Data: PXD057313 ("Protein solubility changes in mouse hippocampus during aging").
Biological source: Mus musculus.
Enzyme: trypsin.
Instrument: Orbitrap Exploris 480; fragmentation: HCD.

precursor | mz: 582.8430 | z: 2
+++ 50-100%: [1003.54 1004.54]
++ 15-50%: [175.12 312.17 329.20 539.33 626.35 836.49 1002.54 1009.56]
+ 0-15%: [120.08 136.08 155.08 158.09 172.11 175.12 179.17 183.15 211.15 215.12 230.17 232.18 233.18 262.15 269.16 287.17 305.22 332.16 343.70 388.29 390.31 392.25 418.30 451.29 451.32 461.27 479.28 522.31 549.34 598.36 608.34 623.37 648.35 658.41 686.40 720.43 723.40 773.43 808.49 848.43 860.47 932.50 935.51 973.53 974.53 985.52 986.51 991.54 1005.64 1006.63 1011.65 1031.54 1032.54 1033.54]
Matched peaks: 175.12 y1 +R; 329.20 y3 +PG; 539.33 y5 +PL; 686.40 y6 +F; 343.70 y6++; 773.43 y7 +S; 392.25 b1 +(+304.21)-S; 479.28 b2 +S; 626.35 b3 +F; 723.40 b4 +P; 836.49 b5 +L; 158.09 y1-NH3; 215.12 y2-NH3; 312.17 y3-NH3; 522.31 y5-NH3; 461.27 b2-H2O; 608.34 b3-H2O; 451.29 a2; 598.36 a3; 808.49 a5; 332.16 internal SFP; 120.08 imm F; 305.22 tag ion
Best hit: (+304.21)-SSFPLPGR (prob. 99%)
Mods: a TMTpro tag on the N-terminus | Molecular formula: C47[13C]7H86N12[15N]2O14 | Calculated monoisotopic mass: 1163.6623 Da | Mass error: +7.8 ppm | Intensity explained: 40% | Protein: NF-kappa-B inhibitor-interacting Ras-like protein 1 (Nkiras1, Q8CEC5) | Neutral mass: 1163.671 Da